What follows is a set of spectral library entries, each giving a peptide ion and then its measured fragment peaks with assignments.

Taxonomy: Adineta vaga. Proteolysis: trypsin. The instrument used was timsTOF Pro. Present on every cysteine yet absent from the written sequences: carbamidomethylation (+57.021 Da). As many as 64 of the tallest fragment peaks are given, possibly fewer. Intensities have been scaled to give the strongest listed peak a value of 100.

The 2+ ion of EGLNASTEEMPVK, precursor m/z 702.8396
246.182 4 y2
254.150 5
282.145 5 b3-18
288.202 5
300.155 6 b3
343.234 44 y3
351.167 16
356.193 4 internal GLNA
368.195 6
369.177 6
396.189 22 b4-18
397.178 16
414.201 9 b4
422.206 4
440.216 8
457.240 5 a5
467.225 38 b5-18
468.221 24
469.216 4
474.275 18 y4
485.236 17 b5
509.237 10
518.215 4
519.219 5
527.248 4
537.233 8
554.258 8 b6-18
555.247 7
572.266 6 b6
579.329 6
585.306 4 y5-18
603.317 19 y5
610.306 4
620.269 5
632.251 7
638.289 7
662.798 5
667.311 6
671.801 9
676.317 10
680.308 5
684.827 4
685.323 14
693.312 4
693.825 18
707.385 5
714.352 4 y6-18
732.359 28 y6
767.325 4
815.399 5 y7-18
833.406 56 y7
884.420 9
896.358 6
902.432 6 y8-18
903.422 4 y8-17
913.392 6 b9-18
920.441 100 y8
931.404 8 b9
973.469 7 y9-18
991.476 51 y9
1050.528 8
1088.496 8 y10-17
1105.519 40 y10
1116.487 7
How sure: 99%

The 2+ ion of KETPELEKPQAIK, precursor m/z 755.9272
242.187 20 y2-18
270.111 11
294.644 12
359.195 62 b3
368.160 11
393.215 12
420.171 13
531.255 22
556.348 17 y5
570.277 25
576.835 33 y10^2
583.764 15
585.291 24 b5
588.284 13
610.803 20
616.281 12
621.282 38
626.337 20 b11^2
627.360 100 y11^2
636.855 12
643.770 11
659.300 12
667.382 13
668.880 29
682.875 28 b12^2
683.377 61 y12-17^2
683.785 12
683.797 20
684.441 25 y6
692.381 16
698.368 17 b6
700.815 28
702.327 27
704.367 13
705.321 11
708.311 11
713.425 19
733.724 11
744.344 19
746.399 13
746.923 34 p-18^2
747.422 42 p-17^2
747.849 31
748.334 13
754.272 11
757.854 59
759.351 36
761.353 11
813.488 13 y7
827.411 31 b7
844.386 11
846.386 16
872.389 61
926.572 20 y8
955.503 24 b8
956.531 20
960.422 39
1055.611 17 y9
1088.484 33
1109.466 42
1152.666 49 y10
1180.510 24
1184.518 11
1253.714 20 y11
How sure: 99%